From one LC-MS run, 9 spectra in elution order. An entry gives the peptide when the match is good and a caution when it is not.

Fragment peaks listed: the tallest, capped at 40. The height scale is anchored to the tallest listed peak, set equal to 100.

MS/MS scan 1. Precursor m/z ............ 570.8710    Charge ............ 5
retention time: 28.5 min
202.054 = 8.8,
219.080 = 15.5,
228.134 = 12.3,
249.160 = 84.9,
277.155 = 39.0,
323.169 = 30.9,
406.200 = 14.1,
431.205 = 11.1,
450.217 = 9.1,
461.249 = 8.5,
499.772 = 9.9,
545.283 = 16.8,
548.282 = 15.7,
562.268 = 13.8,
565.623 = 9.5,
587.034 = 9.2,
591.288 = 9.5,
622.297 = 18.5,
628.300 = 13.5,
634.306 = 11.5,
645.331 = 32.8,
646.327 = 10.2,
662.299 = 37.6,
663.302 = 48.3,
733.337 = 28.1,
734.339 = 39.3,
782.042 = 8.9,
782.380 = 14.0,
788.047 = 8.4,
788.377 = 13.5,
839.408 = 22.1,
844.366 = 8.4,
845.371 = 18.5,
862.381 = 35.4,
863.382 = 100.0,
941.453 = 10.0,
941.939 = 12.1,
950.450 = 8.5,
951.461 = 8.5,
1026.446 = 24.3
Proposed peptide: unidentified

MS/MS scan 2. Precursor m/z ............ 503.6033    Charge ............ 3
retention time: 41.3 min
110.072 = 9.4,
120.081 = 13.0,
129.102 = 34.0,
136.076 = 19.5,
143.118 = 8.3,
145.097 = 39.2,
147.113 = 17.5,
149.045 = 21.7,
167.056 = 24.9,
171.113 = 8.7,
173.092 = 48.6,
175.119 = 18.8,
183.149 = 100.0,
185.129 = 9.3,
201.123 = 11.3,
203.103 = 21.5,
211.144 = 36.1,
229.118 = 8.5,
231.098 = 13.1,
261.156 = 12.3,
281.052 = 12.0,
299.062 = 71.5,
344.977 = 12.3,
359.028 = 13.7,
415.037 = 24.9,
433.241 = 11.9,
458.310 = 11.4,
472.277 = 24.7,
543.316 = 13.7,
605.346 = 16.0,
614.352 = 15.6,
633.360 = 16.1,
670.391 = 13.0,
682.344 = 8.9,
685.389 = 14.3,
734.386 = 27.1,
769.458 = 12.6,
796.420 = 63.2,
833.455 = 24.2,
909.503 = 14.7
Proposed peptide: TEPAP(ox)VAAAAAAPVEK
Posterior probability: 20%
Next best: TEP(ox)APVAAAAAAPVEK (confidence 20%)
The peaks do not settle the modification site.
Fragment matches, taking the likeliest candidate:
129.102 y1-18
147.113 y1
203.103 a2
231.098 b2
472.277 y4
543.316 y5
614.352 y6
682.344 b7
685.389 y7

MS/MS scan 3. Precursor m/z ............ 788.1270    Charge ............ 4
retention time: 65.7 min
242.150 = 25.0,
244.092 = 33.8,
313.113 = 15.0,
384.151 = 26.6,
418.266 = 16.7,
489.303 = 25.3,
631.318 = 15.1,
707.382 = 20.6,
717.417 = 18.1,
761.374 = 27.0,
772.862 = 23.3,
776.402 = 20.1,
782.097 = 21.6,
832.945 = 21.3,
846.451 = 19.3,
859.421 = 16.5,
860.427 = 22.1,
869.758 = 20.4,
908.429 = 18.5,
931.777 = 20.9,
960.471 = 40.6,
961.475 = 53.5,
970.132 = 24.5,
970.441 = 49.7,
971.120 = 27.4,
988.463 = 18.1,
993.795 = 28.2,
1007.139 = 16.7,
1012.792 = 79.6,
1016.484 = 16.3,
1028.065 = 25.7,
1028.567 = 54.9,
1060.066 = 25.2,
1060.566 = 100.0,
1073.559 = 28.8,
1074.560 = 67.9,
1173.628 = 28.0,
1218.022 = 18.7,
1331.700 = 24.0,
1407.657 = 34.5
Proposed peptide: LGADADERPC(pam)IFVFHGGSGSSEEDIATAVK
Posterior probability: 30%
Fragment matches:
242.150 b3
244.092 int GAD
418.266 y4
489.303 y5
717.417 y7
772.862 y16^2
846.451 y8
869.758 y24^3
931.777 y26^3
993.795 y28^3
1407.657 y15

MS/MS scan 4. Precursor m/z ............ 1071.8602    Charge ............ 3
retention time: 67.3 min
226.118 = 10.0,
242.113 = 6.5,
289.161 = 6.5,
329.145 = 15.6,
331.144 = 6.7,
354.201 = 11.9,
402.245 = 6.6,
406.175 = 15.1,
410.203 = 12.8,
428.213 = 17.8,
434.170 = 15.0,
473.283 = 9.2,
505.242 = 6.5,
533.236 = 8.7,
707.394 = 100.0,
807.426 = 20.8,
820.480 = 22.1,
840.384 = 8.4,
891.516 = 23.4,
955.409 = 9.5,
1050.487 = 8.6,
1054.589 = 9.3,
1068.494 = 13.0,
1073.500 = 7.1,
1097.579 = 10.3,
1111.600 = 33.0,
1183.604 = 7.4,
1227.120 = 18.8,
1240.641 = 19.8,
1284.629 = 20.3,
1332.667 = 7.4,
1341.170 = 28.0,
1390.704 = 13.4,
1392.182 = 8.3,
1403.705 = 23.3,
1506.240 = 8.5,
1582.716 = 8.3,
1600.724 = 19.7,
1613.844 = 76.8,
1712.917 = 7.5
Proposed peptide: TTGC(pam)VLDSGDGVSHTVPIYEGYALPHAINR
Posterior probability: 75%
Fragment matches:
242.113 b3-18
289.161 y2
329.145 int GDGV
331.144 int GC(pam)V
354.201 y6^2
402.245 y3
406.175 a4
434.170 b4
473.283 y4
505.242 a5
533.236 b5
707.394 y6
807.426 y14^2
820.480 y7
840.384 b17-18^2
891.516 y8
1054.589 y9
1097.579 y20^2
1111.600 y10
1183.604 y22^2
1227.120 y23^2
1240.641 y11
1284.629 y24^2
1332.667 y25-17^2
1341.170 y25^2
1390.704 y26^2
1403.705 y12
1506.240 y28^2
1582.716 b16-18
1600.724 b16
1613.844 y14
1712.917 y15

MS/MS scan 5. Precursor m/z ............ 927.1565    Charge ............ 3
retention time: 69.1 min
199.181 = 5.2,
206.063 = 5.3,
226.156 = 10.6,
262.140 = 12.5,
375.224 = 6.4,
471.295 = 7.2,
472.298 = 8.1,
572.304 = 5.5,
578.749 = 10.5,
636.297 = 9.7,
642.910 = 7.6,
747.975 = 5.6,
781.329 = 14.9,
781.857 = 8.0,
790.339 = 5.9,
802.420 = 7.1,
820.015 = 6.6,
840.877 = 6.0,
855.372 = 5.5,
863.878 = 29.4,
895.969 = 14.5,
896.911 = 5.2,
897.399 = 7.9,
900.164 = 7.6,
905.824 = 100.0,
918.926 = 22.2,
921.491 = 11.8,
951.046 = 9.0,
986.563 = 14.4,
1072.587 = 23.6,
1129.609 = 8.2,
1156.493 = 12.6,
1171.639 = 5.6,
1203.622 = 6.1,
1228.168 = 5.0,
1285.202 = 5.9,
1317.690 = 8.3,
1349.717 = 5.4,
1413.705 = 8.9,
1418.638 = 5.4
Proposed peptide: KVGYKPAKIPFVPISGW(diox)AGDNM(ox)IDK
Posterior probability: 30%
Fragment matches:
262.140 y2
375.224 y3
572.304 y5-64
636.297 y5
790.339 y7-18
840.877 y15-17^2
905.824 p-64^3
921.491 p-17^3
951.046 b17^2
986.563 b18^2
1072.587 b20^2
1129.609 b21^2
1317.690 y24-17^2

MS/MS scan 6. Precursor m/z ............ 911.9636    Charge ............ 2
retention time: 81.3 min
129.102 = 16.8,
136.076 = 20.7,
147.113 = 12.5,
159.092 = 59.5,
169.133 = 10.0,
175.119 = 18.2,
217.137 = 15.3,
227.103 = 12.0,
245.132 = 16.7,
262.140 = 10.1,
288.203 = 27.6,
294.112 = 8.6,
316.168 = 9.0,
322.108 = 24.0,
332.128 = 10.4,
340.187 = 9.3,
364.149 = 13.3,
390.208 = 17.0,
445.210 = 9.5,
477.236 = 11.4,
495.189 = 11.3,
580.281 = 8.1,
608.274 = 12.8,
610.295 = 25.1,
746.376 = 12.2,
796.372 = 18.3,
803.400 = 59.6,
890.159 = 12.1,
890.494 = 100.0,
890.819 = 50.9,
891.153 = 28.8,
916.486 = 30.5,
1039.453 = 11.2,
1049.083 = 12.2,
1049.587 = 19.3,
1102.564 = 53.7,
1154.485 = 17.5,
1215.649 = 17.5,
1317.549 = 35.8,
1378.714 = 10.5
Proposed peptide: unidentified

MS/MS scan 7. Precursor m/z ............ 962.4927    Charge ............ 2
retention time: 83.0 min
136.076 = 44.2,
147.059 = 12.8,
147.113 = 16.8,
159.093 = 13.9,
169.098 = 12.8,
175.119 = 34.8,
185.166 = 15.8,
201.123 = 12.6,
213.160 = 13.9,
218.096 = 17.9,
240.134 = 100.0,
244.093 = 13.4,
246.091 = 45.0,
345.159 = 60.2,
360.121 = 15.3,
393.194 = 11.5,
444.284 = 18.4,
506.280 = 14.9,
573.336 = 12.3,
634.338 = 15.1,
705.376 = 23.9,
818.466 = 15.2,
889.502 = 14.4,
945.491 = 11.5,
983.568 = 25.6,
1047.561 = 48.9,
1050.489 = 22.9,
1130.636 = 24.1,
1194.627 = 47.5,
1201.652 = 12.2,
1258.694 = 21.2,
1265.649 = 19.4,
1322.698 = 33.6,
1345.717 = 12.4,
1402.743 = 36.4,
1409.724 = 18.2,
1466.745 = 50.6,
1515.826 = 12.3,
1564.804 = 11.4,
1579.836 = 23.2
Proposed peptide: AC(pam)VLGSGAFGTALAQLM(ox)AR
Posterior probability: 75%
Fragment matches:
175.119 y1
185.166 int VL-28
213.160 int VL
218.096 a2
246.091 b2
345.159 b3
393.194 y3
506.280 y4
634.338 y5
705.376 y6
818.466 y7
889.502 y8
983.568 y10-64
1047.561 y10
1130.636 y11-64
1194.627 y11
1258.694 y13-64
1265.649 y12
1322.698 y13
1402.743 y15-64
1409.724 y14
1466.745 y15
1515.826 y16-64
1579.836 y16

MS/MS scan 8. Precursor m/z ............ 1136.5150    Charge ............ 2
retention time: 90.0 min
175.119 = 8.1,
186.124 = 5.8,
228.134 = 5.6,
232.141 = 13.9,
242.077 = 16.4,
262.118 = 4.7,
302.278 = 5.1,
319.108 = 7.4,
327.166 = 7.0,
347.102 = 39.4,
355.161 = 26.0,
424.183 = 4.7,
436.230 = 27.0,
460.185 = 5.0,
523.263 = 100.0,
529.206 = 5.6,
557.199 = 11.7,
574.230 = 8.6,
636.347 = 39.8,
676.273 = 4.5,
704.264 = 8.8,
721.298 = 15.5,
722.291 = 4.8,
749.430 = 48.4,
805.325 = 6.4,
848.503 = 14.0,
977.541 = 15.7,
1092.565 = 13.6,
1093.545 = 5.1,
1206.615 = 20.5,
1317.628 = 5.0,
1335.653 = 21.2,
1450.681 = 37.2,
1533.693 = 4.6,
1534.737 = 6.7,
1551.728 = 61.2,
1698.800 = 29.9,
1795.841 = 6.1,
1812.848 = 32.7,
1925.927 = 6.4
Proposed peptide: not identified

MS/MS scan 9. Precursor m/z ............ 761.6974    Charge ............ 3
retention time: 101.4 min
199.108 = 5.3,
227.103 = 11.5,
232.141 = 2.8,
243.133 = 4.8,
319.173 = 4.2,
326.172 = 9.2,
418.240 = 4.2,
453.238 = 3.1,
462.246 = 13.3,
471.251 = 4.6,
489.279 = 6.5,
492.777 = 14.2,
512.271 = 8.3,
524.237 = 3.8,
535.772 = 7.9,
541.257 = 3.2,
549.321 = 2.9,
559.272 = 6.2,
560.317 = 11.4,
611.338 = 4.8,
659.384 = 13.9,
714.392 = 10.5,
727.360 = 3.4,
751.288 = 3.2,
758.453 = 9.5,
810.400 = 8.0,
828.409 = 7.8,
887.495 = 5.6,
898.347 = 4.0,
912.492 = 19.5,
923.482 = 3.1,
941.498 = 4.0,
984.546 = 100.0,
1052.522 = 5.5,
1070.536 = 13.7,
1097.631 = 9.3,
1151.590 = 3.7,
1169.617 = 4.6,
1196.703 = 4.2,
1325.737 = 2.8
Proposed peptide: DTN(deam)GSQFFIC(cam)TVPTPWLNGK
Posterior probability: 45%
Next best: DTNGSQ(deam)FFIC(cam)TVPTPWLNGK (confidence 5%)
The peaks do not settle the modification site.
Fragment matches, taking the likeliest candidate:
714.392 y6
751.288 b7
898.347 b8
912.492 y8

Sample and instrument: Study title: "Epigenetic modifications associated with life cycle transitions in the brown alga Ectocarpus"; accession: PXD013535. Taxon: Ectocarpus siliculosus. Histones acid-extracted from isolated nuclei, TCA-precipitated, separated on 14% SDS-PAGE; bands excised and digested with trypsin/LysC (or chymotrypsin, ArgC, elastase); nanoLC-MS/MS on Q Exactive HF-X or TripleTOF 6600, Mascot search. Recorded for this sample: strain: Ec32; material: histones from isolated nuclei; extract: acid-extracted histones, SDS-PAGE gel band, protease digest. The proteins underwent trypsin digestion. Fragment spectra were generated by HCD and measured on Q Exactive HF-X.